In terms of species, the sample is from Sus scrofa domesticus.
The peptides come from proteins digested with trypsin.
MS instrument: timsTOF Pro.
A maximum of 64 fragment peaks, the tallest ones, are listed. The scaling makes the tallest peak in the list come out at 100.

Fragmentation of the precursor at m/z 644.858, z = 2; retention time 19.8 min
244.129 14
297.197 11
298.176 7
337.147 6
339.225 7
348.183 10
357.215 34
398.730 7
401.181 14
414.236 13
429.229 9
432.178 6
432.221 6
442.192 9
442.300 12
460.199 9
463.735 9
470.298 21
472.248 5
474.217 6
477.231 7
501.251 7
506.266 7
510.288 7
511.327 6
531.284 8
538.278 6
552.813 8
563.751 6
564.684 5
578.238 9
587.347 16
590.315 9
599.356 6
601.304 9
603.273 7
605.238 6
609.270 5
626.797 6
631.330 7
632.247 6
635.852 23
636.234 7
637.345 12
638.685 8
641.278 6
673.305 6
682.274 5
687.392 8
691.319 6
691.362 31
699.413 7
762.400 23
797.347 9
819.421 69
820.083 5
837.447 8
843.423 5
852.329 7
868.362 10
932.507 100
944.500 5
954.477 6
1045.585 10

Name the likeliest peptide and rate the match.
DKILGATIENSK, 0.99

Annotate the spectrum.
m/z 477.231: y(4)
m/z 590.315: y(5)
m/z 691.362: y(6)
m/z 762.400: y(7)
m/z 819.421: y(8)
m/z 932.507: y(9)
m/z 1045.585: y(10)
m/z 587.347: y(11)++
m/z 244.129: b(2)
m/z 357.215: b(3)
m/z 470.298: b(4)
m/z 460.199: y(4)-NH3
m/z 510.288: b(5)-NH3
m/z 442.300: a(4)
m/z 635.852: parent-H2O++

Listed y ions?
y4, y5, y6, y7, y8, y9, y10 and y11.